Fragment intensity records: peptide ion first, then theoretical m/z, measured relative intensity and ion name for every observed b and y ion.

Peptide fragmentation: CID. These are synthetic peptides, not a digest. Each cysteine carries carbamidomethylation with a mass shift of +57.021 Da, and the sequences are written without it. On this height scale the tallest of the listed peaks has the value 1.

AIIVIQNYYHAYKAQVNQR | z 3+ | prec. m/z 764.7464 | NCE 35
298.213 0.130 <b_3>
358.196 0.010 <y_6^2>
397.281 0.140 <b_4>
417.220 0.030 <y_3>
422.243 0.020 <y_7^2>
503.775 0.020 <y_8^2>
510.365 0.040 <b_5>
516.289 0.050 <y_4>
539.294 0.040 <y_9^2>
607.823 0.070 <y_10^2>
638.424 0.020 <b_6>
644.347 0.060 <y_5>
689.355 0.090 <y_11^2>
715.385 0.120 <y_6>
752.466 0.020 <b_7>
824.946 0.020 <b_14^2>
827.908 0.370 <y_13^2>
843.480 0.040 <y_7>
888.975 0.020 <b_15^2>
891.937 0.610 <y_14^2>
915.530 0.010 <b_8>
938.509 0.020 <b_16^2>
948.479 1.000 <y_15^2>
998.013 0.820 <y_16^2>
1006.543 0.030 <y_8>
1054.555 0.500 <y_17^2>
1077.580 0.010 <y_9>
1078.593 0.010 <b_9>
1215.652 0.030 <b_10>
1286.689 0.020 <b_11>
1449.753 0.020 <b_12>

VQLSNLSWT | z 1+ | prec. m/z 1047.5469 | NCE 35
428.250 0.040 <b_4>
542.293 0.050 <b_5>
620.304 0.080 <y_5>
655.377 0.330 <b_6>
707.336 0.150 <y_6>
742.409 0.240 <b_7>
820.420 0.130 <y_7>
928.489 1.000 <b_8>

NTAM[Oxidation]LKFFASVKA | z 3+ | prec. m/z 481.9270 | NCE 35
216.098 0.136 <b_2>
218.150 0.045 <y_2>
238.147 0.023 <y_5^2>
311.682 0.045 <y_6^2>
317.218 0.045 <y_3>
385.216 0.159 <y_7^2>
404.250 0.227 <y_4>
411.713 0.182 <b_7^2>
434.170 0.068 <b_4>
449.263 0.091 <y_8^2>
475.287 0.318 <y_5>
505.805 0.091 <y_9^2>
520.765 0.045 <b_9^2>
547.254 0.045 <b_5>
564.281 0.023 <b_10^2>
579.323 0.295 <y_10^2>
613.816 0.091 <b_11^2>
614.842 1.000 <y_11^2>
622.356 0.159 <y_6>
665.365 0.250 <y_12^2>
675.349 0.045 <b_6>
677.863 0.227 <b_12^2>
769.424 0.068 <y_7>
822.418 0.045 <b_7>

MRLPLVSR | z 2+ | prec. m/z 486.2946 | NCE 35
175.119 0.461 <y_1>
237.655 0.031 <y_4^2>
249.646 0.046 <b_4^2>
262.151 0.108 <y_2>
286.182 0.108 <y_5^2>
288.149 0.461 <b_2>
306.189 0.046 <b_5^2>
342.724 0.185 <y_6^2>
355.723 0.123 <b_6^2>
361.219 0.154 <y_3>
399.239 0.169 <b_7^2>
401.233 0.492 <b_3>
420.774 0.154 <y_7^2>
474.303 0.492 <y_4>
498.286 0.062 <b_4>
571.356 0.954 <y_5>
611.370 0.292 <b_5>
684.440 1.000 <y_6>
710.438 0.492 <b_6>
797.470 0.369 <b_7>
840.541 0.031 <y_7>

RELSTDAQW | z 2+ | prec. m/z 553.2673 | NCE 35
205.097 0.310 <y_1>
286.151 0.020 <b_2>
333.156 0.070 <y_2>
387.193 0.090 <b_7^2>
399.235 0.060 <b_3>
404.193 0.030 <y_3>
451.222 0.140 <b_8^2>
486.267 0.070 <b_4>
519.220 0.030 <y_4>
587.315 0.060 <b_5>
620.267 0.040 <y_5>
702.342 0.090 <b_6>
707.299 0.030 <y_6>
773.379 0.210 <b_7>
820.384 0.010 <y_7>
901.437 1.000 <b_8>

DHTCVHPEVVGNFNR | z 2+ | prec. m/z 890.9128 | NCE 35
354.141 0.020 <b_3>
436.230 0.020 <y_3>
514.171 0.040 <b_4>
550.273 0.010 <y_4>
584.797 0.050 <y_10^2>
607.295 0.110 <y_5>
613.240 0.130 <b_5>
706.363 0.100 <y_6>
714.346 0.050 <y_12^2>
750.299 0.350 <b_6>
764.870 0.270 <y_13^2>
805.432 0.070 <y_7>
833.399 1.000 <y_14^2>
847.352 0.020 <b_7>
934.474 0.020 <y_8>
976.394 0.030 <b_8>
1031.527 0.750 <y_9>
1075.463 0.060 <b_9>
1168.586 0.390 <y_10>
1174.531 0.080 <b_10>
1231.552 0.010 <b_11>
1267.654 0.060 <y_11>
1345.595 0.020 <b_12>
1427.685 0.060 <y_12>
1528.733 0.030 <y_13>
1606.707 0.010 <b_14>

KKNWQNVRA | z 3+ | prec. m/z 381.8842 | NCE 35
129.102 0.040 <b_2^2>
230.137 0.010 <y_4^2>
246.156 0.120 <y_2>
257.197 0.120 <b_2>
279.163 0.090 <b_4^2>
294.167 0.040 <y_5^2>
343.193 0.040 <b_5^2>
345.224 0.340 <y_3>
371.240 0.570 <b_3>
387.206 0.040 <y_6^2>
400.214 0.010 <b_6^2>
444.228 0.020 <y_7^2>
449.748 0.010 <b_7^2>
459.267 1.000 <y_4>
508.275 0.910 <y_8^2>
527.799 0.020 <b_8^2>
557.319 0.030 <b_4>
587.326 0.080 <y_5>
773.405 0.020 <y_6>
887.448 0.020 <y_7>

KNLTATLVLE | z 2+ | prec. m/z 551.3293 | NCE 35
243.145 0.020 <b_2>
261.145 0.430 <y_2>
356.229 0.020 <b_3>
360.213 0.070 <y_3>
371.727 0.020 <b_7^2>
421.261 0.290 <b_8^2>
457.277 0.050 <b_4>
473.297 0.070 <y_4>
477.803 0.560 <b_9^2>
528.314 0.110 <b_5>
574.345 0.070 <y_5>
629.362 0.080 <b_6>
645.382 0.040 <y_6>
742.446 0.190 <b_7>
746.429 0.030 <y_7>
841.514 1.000 <b_8>
954.598 0.440 <b_9>

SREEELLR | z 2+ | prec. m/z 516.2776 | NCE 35
175.119 0.460 <y_1>
244.140 0.130 <b_2>
288.203 0.140 <y_2>
316.138 0.010 <b_5^2>
372.680 0.040 <b_6^2>
373.183 0.110 <b_3>
394.711 0.010 <y_6^2>
401.287 0.720 <y_3>
429.222 0.030 <b_7^2>
472.762 0.120 <y_7^2>
502.226 0.390 <b_4>
530.330 0.450 <y_4>
631.268 0.750 <b_5>
659.372 0.410 <y_5>
744.352 0.740 <b_6>
788.415 0.740 <y_6>
857.436 1.000 <b_7>